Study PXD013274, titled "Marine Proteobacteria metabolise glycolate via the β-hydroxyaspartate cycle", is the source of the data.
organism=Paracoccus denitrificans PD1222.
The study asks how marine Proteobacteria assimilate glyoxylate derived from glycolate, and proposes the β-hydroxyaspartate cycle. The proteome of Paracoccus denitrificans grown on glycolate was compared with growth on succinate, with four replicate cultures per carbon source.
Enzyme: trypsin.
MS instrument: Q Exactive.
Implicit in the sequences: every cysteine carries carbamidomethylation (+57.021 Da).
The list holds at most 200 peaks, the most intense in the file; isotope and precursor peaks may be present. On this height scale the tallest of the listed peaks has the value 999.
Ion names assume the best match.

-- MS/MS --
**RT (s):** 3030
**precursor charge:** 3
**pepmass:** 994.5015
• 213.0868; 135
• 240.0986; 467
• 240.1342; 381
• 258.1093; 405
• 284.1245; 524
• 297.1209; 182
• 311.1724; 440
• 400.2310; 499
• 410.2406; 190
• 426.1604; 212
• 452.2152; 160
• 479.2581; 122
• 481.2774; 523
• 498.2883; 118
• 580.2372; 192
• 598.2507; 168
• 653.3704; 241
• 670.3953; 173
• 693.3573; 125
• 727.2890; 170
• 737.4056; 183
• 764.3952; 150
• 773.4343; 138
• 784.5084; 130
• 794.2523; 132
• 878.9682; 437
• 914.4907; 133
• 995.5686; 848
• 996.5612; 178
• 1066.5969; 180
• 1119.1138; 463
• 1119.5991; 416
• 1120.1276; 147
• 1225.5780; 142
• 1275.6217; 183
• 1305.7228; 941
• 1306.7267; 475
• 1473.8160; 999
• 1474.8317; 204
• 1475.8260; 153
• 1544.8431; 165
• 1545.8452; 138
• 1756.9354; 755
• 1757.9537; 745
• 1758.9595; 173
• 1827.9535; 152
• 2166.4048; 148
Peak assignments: 213.09 internal-PD, 240.10 b_2-H2O, 240.13 internal-PAA, 258.11 b_2, 284.12 internal-APD, 297.12 b_3-H2O, 311.17 internal-PAAA, 400.23 y_3, 410.24 internal-PAAAV, 426.16 b_4-H2O, 452.22 internal-PDAPA, 479.26 internal-PAPAAA, 481.28 internal-PAAAVA, 498.29 y_9^2, 598.25 b_6-H2O, 653.37 y_13^2, 670.40 y_6, 727.29 b_7-H2O, 737.41 y_15^2, 878.97 y_18^2, 914.49 y_19^2, 1066.60 y_10, 1119.11 y_24^2, 1225.58 b_13, 1305.72 y_13, 1306.73 y_13 iso1, 1473.82 y_15, 1474.83 y_15 iso1, 1475.83 y_15 iso2, 1544.84 y_16, 1545.85 y_16 iso1, 1756.94 y_18, 1757.95 y_18 iso1, 1758.96 y_18 iso2, 1827.95 y_19
Proposed peptide: EQGEATEPAAAVAPDAPAPAAAPVEAAKPQR
Assignment confidence: strong, 90%
Formula: C128H205N37O45; Theoretical neutral mass: 2980.4890 Da; Error: -2.1 ppm; Bonds covered: 11 of 30; Measured neutral mass: 2980.483 Da